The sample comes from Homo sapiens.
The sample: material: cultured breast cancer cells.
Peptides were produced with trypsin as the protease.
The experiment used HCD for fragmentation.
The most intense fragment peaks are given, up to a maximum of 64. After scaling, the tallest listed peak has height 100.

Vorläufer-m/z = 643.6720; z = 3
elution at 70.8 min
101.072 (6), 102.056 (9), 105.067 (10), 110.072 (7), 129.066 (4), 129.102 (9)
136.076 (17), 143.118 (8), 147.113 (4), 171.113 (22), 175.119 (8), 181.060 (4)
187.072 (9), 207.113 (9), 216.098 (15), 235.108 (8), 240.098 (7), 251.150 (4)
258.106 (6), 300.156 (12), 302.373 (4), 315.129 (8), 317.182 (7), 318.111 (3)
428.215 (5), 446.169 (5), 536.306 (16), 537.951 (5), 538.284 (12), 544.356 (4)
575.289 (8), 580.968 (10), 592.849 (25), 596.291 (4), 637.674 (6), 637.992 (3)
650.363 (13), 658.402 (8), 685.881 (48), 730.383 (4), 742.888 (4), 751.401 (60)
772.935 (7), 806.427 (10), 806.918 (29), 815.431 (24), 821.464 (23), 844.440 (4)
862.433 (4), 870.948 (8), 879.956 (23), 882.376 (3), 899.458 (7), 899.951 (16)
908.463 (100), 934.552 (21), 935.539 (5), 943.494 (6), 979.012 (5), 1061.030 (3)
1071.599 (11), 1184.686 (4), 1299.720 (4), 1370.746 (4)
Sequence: LGEQMADLHLYNQKLR
Probability: 99%
PTMs: none
Formula: C84H137N25O25S
Theoretical neutral mass: 1927.9938 Da
Bond coverage: 13 of 15
Species: Homo sapiens
Precursor neutral mass: 1927.994 Da
Order not shown by the fragments: Q13-L15
Labelled peaks: 101.072 = imm(Q), 102.056 = imm(E), 110.072 = imm(H), 136.076 = imm(Y), 143.118 = a(2), 171.113 = b(2), 175.119 = y(1), 187.072 = int(GE), 240.098 = int(EQ-H2O), 251.150 = int(LH), 258.106 = int(EQ), 300.156 = b(3), 315.129 = int(GEQ), 318.111 = int(MAD), 428.215 = b(4), 446.169 = int(GEQM), 536.306 = y(8) 2+, 544.356 = y(4), 592.849 = y(9) 2+, 637.674 = precursor-H2O 3+, 637.992 = precursor-NH3 3+, 650.363 = y(10) 2+, 658.402 = y(5), 685.881 = y(11) 2+, 742.888 = y(12)-NH3 2+, 751.401 = y(12) 2+, 806.427 = y(13)-H2O 2+, 806.918 = y(13)-NH3 2+, 815.431 = y(13) 2+, 821.464 = y(6), 870.948 = y(14)-H2O 2+, 879.956 = y(14) 2+, 899.458 = y(15)-H2O 2+, 899.951 = y(15)-NH3 2+, 908.463 = y(15) 2+, 934.552 = y(7), 1071.599 = y(8), 1184.686 = y(9), 1299.720 = y(10), 1370.746 = y(11)